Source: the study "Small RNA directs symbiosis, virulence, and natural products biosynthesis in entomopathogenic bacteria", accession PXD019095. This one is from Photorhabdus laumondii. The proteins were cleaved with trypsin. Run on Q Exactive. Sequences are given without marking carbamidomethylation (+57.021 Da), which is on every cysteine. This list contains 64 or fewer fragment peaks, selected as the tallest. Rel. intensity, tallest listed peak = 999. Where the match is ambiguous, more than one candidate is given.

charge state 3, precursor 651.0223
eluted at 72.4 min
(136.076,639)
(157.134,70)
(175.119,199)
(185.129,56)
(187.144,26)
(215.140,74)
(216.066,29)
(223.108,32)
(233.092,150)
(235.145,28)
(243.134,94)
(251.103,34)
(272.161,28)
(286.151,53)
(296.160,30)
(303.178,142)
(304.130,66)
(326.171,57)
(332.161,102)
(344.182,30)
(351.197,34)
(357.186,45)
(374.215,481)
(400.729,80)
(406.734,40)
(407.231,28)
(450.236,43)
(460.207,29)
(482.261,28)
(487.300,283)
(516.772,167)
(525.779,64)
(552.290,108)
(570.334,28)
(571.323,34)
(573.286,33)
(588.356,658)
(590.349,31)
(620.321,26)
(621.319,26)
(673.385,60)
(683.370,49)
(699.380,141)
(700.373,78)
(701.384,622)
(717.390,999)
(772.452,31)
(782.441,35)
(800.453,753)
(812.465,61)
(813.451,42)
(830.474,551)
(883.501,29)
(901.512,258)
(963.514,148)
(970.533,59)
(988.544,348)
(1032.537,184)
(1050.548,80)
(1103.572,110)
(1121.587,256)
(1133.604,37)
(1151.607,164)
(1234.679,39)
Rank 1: KSTAEAIVYSALETLAQR - 0.99
Theoretical neutral mass: 1950.0422 Da | Precursor mass error: +1.5 ppm | Intensity explained: 88% | Cleavages seen: 10 of 17 | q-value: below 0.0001 | Source protein: Small ribosomal subunit protein uS7 (rpsG, Q7N9B3) | Location: 36-53 | Neutral mass: 1950.045 Da
What each peak is:
(136.076,639) (immonium Y)
(157.134,70) (internal AI-CO)
(175.119,199) (y1)
(185.129,56) (internal AI)
(187.144,26) (internal TL-CO)
(215.140,74) (internal TL)
(216.066,29) (?)
(223.108,32) (internal YS-CO)
(233.092,150) (internal YS-H2O)
(235.145,28) (?)
(243.134,94) (internal LE)
(251.103,34) (internal YS)
(272.161,28) (internal SAL)
(286.151,53) (y2-NH3)
(296.160,30) (?)
(303.178,142) (y2)
(304.130,66) (?)
(326.171,57) (internal LET-H2O)
(332.161,102) (?)
(344.182,30) (internal LET)
(351.197,34) (b7 2+)
(357.186,45) (y3-NH3)
(374.215,481) (y3)
(400.729,80) (b8 2+)
(406.734,40) (y7-H2O 2+)
(407.231,28) (y7-NH3 2+)
(450.236,43) (?)
(460.207,29) (?)
(482.261,28) (b9 2+)
(487.300,283) (y4)
(516.772,167) (b10-H2O 2+)
(525.779,64) (b10 2+)
(552.290,108) (b11-H2O 2+)
(570.334,28) (y5-H2O)
(571.323,34) (y5-NH3)
(573.286,33) (?)
(588.356,658) (?)
(590.349,31) (?)
(620.321,26) (?)
(621.319,26) (?)
(673.385,60) (y12-H2O 2+)
(683.370,49) (b7-H2O)
(699.380,141) (y6-H2O)
(700.373,78) (y6-H2O 13C)
(701.384,622) (b7)
(717.390,999) (y6)
(772.452,31) (a8)
(782.441,35) (?)
(800.453,753) (b8)
(812.465,61) (y7-H2O)
(813.451,42) (y7-NH3)
(830.474,551) (y7)
(883.501,29) (y8-H2O)
(901.512,258) (y8)
(963.514,148) (b9)
(970.533,59) (y9-H2O)
(988.544,348) (y9)
(1032.537,184) (b10-H2O)
(1050.548,80) (b10)
(1103.572,110) (b11-H2O)
(1121.587,256) (b11)
(1133.604,37) (y10-H2O)
(1151.607,164) (y10)
(1234.679,39) (b12)